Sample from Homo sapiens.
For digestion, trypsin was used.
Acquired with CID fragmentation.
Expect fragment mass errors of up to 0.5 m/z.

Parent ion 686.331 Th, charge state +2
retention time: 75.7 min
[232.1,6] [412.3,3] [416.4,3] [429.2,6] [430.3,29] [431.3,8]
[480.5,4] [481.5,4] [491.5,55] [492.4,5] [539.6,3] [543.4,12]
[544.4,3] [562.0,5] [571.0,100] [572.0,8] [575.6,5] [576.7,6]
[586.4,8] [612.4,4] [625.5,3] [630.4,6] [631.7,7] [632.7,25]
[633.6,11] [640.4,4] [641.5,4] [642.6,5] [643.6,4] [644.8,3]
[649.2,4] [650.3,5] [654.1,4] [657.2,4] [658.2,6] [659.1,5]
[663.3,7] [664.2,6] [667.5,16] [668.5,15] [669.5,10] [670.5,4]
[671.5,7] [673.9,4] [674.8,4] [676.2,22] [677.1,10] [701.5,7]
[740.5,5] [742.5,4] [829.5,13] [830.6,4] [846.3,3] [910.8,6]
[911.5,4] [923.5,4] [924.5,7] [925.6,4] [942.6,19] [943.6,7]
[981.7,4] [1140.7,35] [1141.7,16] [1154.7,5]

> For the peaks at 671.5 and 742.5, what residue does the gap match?
Subtraction gives 71.0, which matches the residue mass of alanine (A) (71.0).

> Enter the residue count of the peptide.
Number of residues: 13.

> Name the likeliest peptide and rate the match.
{"GC[+71.0371]PDVQASLPDAK": 0.90}

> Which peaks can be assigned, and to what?
232.1 [b2] | 412.3 [y4-H2O] | 430.3 [y4] | 431.3 [y4 13C] | 543.4 [y5 or b5] | 571.0 [y11^2] | 612.4 [y6-H2O] | 630.4 [y6] | 671.5 [b6] | 701.5 [y7] | 742.5 [b7] | 829.5 [y8] | 830.6 [y8 13C] | 911.5 [y9-NH3] | 924.5 [b9-H2O] | 942.6 [b9] | 943.6 [b9 13C] | 1140.7 [y11] | 1141.7 [y11 13C] | 1154.7 [b11]

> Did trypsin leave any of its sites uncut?
Count: 0.

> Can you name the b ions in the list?
b2, b6, b7, b9 and b11.